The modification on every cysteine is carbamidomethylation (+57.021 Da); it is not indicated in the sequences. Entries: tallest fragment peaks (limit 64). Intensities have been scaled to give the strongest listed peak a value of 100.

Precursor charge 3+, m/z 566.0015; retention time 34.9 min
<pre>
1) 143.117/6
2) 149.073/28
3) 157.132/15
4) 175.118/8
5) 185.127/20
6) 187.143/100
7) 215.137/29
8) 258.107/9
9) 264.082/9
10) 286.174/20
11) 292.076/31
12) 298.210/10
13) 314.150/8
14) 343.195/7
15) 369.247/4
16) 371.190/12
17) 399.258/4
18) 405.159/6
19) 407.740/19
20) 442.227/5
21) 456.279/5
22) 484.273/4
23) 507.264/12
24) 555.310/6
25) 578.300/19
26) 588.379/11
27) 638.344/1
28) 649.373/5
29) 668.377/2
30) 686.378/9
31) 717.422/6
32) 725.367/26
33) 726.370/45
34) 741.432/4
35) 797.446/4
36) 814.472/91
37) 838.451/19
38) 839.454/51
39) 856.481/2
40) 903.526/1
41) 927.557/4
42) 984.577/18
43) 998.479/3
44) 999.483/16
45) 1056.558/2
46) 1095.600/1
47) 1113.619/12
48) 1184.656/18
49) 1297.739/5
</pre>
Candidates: {"TIAIIAEGIPEALTRK": 0.99}
Formula: C76H134N20O23
Precursor error: -6.1 ppm
Intensity explained: 56%
Cleavages seen: 10 of 15
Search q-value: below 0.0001
Protein's organism: Homo sapiens
Precursor neutral mass: 1694.983 Da
Peak annotations: 157.132 is internal-IA-CO | 185.127 is internal-IA | 187.143 is a2 | 215.137 is b2 | 258.107 is internal-AEG | 286.174 is b3 | 298.210 is internal-IAI | 369.247 is internal-AIIA | 371.190 is internal-IAEG | 399.258 is b4 | 407.740 is y7++ | 588.379 is y5 | 649.373 is y12++ | 717.422 is y6 | 741.432 is y14++ | 797.446 is y7-NH3 | 814.472 is y7 | 927.557 is y8 | 984.577 is y9 | 1095.600 is y10-H2O | 1113.619 is y10 | 1184.656 is y11 | 1297.739 is y12

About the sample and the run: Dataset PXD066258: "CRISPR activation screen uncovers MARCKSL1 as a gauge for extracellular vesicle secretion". This sample is of Homo sapiens origin. Digestion protease: trypsin. Precursors were fragmented using HCD.